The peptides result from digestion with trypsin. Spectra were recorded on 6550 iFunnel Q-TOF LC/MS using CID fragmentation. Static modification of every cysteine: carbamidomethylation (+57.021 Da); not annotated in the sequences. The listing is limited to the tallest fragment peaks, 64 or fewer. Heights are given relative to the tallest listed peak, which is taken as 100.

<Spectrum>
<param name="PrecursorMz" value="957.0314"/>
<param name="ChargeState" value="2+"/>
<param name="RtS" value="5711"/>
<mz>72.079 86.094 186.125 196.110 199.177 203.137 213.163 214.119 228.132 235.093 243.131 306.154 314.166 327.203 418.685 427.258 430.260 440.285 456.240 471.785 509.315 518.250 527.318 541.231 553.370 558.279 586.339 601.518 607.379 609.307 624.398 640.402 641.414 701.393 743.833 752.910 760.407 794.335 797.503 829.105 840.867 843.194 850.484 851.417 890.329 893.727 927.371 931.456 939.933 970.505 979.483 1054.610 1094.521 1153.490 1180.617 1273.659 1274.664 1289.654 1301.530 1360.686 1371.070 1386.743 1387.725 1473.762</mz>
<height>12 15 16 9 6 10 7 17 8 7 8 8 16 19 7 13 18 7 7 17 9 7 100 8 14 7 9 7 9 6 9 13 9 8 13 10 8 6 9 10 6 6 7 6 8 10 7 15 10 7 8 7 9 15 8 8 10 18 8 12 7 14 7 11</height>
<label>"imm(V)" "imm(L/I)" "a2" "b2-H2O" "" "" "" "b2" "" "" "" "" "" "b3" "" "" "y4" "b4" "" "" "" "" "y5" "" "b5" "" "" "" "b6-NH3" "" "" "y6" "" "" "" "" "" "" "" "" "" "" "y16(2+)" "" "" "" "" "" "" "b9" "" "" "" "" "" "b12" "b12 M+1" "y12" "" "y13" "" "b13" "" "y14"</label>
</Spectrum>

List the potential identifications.
NVILLACDAFGVLPPVSK - 99%

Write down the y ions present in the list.
y4, y5, y6, y12, y13, y14 and y16.